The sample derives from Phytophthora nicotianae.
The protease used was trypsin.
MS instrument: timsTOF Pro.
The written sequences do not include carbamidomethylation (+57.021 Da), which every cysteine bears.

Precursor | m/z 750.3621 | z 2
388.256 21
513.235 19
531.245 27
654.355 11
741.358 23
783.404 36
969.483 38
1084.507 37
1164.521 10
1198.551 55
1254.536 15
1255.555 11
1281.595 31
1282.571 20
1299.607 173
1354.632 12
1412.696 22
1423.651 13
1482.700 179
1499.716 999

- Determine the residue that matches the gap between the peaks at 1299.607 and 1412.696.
  gap=113.089; residue=leucine or isoleucine (L/I); residue mass=113.084

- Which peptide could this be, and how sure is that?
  {"SLTNDWEEHAAVK": "very strong"}

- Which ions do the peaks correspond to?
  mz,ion
388.26,y4
654.36,y6 +EH
783.40,y7 +E
969.48,y8 +W
1084.51,y9 +D
1198.55,y10 +N
1299.61,y11 +T
1412.70,y12 +L
531.25,b5
1254.54,b11
1281.60,y11-H2O
1282.57,y11-NH3
513.24,b5-H2O
741.36,parent-H2O²⁺
1499.72,parent

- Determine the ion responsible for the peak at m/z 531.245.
  That's b5 at m/z 531.245, in other words the first 5 residues (SLTND), charge 1+.

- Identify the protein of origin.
  Heat shock protein 90-2 (L915_02025, W2JPU5), residues 290 to 302; it is shared, with other genes numbering 5.

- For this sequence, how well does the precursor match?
  The expected m/z is 750.3599, making the error +2.9 ppm.

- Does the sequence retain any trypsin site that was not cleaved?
  No missed sites.